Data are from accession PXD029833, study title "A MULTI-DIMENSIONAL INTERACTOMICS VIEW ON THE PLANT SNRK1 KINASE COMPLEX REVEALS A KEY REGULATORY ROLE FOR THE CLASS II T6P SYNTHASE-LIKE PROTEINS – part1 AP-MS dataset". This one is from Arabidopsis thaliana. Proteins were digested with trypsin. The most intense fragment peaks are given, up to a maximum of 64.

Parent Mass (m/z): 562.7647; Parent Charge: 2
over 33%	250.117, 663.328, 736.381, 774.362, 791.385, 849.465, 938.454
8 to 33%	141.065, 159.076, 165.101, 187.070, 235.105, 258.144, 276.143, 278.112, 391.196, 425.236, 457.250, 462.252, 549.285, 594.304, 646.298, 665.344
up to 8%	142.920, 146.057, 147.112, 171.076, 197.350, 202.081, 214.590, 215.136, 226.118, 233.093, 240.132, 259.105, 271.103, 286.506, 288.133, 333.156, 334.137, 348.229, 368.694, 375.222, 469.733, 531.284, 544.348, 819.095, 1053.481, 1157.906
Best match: ADFQNSSVEK
How sure: near certain
Next best: n/a
Modifications: none
Monoisotopic mass: 1123.5146 Da
Mass error: +0.2 ppm
Explained intensity: 47%
Precursor neutral mass: 1123.515 Da
Marked peaks: 663.328 -> y6; 791.385 -> y7; 774.362 -> y7-NH3; 938.454 -> y8; 549.285 -> y5; 646.298 -> y6-NH3; 258.144 -> y2-H2O; 187.070 -> b2; 462.252 -> y4; 159.076 -> a2; 1053.481 -> y9; 469.733 -> y8++; 147.112 -> y1; 375.222 -> y3; 334.137 -> b3; 202.081 -> internal NS